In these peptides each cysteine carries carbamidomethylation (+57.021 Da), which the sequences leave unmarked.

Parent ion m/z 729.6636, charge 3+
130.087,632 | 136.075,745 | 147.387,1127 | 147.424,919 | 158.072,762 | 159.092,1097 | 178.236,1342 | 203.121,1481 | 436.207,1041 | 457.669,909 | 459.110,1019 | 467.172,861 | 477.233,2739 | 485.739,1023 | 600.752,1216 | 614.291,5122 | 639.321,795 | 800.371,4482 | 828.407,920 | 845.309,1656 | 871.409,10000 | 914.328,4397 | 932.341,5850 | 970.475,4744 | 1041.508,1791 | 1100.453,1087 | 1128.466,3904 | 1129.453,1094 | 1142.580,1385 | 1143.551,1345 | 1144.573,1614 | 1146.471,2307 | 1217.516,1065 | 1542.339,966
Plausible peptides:
1) M[Oxidation]THSQEDSLTAVAWHASGDK (confidence 90%)
Mods: oxidation on M1; Chemical formula: C91H139N27O34S; Theoretical neutral mass: 2185.9698 Da; Mass error: -0.4 ppm; Cleavages seen: 9 of 19; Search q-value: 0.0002; Observed mass: 2185.969 Da
Peak annotations: y1-17 = 130.087; Imm-W = 159.092; y8^2+ = 436.207; b8-18^2+ = 457.669; y5 = 477.233; y9^2+ = 485.739; b11-17^2+ = 600.752; y6 = 614.291; y7 = 800.371; b7 = 845.309; y8 = 871.409; b8-18 = 914.328; b8 = 932.341; y9 = 970.475; y10 = 1041.508; b10-18 = 1128.466; b10-17 = 1129.453; y11 = 1142.580; b10 = 1146.471; b11 = 1217.516

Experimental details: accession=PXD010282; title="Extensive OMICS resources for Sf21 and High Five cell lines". Species in the dataset: Spodoptera frugiperda and Trichoplusia ni. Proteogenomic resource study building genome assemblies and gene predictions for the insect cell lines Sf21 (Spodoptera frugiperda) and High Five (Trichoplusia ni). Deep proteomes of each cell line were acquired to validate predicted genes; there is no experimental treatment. The enzyme used for digestion was trypsin. Multiply charged fragments may be listed at their singly charged m/z, since the data were charge-deconvoluted.